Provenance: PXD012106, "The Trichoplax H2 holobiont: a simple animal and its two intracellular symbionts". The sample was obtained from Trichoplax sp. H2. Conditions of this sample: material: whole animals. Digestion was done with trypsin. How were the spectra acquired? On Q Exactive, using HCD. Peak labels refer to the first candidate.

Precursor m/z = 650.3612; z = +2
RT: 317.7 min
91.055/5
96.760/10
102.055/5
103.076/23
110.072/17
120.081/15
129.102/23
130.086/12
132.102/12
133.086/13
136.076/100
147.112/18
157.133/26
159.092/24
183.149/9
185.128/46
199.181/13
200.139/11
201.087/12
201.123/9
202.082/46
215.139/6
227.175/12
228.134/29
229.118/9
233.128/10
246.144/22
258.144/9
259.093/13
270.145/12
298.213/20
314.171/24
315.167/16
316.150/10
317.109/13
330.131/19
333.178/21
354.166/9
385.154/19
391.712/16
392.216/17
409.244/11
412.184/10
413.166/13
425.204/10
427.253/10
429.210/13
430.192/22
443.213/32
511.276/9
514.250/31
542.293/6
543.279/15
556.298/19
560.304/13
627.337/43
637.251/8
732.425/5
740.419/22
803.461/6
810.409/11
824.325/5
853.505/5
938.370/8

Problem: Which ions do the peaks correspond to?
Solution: 102.055 [imm. E], 132.102 [y1], 157.133 [a2], 185.128 [b2], 228.134 [y2-H2O], 229.118 [y2-NH3], 246.144 [y2], 298.213 [int(IAI)], 314.171 [b3], 315.167 [y3-H2O], 316.150 [y3-NH3], 330.131 [int(AEE)], 333.178 [y3], 425.204 [b4-H2O], 427.253 [int(EIAI)], 429.210 [y4-H2O], 430.192 [y4-NH3], 443.213 [b4], 542.293 [y5-H2O], 543.279 [y5-NH3], 556.298 [b5], 560.304 [y5], 627.337 [b6], 740.419 [b7], 853.505 [b8]

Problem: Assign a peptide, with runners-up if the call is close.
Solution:
  LAEEIAILNSNL | secure, 99%

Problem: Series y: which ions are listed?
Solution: y1, y2, y3 and y5.

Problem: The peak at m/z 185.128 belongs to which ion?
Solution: That peak, m/z 185.128, is b2: the first 2 residues (LA), charge 1+.

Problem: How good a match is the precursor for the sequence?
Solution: Using the theoretical m/z of 650.3614, one obtains an error of -0.3 ppm.

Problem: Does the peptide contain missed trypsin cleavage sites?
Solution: No.